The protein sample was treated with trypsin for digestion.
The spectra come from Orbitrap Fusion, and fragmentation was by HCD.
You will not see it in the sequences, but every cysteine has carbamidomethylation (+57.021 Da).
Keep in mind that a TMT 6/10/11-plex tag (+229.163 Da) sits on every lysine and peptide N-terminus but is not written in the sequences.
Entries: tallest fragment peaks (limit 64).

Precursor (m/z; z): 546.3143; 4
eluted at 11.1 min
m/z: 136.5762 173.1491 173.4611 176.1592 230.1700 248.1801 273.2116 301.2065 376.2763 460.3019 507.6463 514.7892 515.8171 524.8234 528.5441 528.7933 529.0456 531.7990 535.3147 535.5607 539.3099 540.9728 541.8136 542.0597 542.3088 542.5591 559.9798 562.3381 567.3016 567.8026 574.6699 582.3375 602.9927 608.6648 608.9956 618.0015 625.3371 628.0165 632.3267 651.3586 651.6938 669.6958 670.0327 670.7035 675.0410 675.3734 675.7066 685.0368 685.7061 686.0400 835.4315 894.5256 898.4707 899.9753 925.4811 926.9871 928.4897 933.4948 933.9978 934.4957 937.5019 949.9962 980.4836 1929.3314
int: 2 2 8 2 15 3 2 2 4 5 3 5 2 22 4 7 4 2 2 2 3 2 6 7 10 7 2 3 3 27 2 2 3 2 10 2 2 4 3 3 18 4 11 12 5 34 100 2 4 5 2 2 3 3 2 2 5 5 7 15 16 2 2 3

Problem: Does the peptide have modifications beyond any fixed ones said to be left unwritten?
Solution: No, there is none to report.

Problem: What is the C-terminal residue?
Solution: Residue: lysine (K).

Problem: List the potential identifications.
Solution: ACSNKDEKGEK [0.99]

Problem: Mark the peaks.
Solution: [(230.1700, "cleaved tag"), (273.2116, "a1"), (301.2065, "b1"), (376.2763, "y1"), (460.3019, "y4 2+"), (507.6463, "y7 3+"), (515.8171, "y5-H2O 2+"), (524.8234, "y5 2+"), (540.9728, "b8 3+"), (541.8136, "parent-H2O 4+"), (542.0597, "parent-NH3 4+"), (542.3088, "parent-NH3 4+ iso1"), (542.5591, "parent-NH3 4+ iso2"), (559.9798, "b9 3+"), (562.3381, "y3"), (567.8026, "b6 2+"), (574.6699, "y9 3+"), (582.3375, "y6 2+"), (602.9927, "b10 3+"), (628.0165, "y10 3+"), (632.3267, "b7 2+")]

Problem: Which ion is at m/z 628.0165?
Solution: The ion at m/z 628.0165 is y10 3+, corresponding to the last 10 residues (CSNKDEKGEK), charge 3+.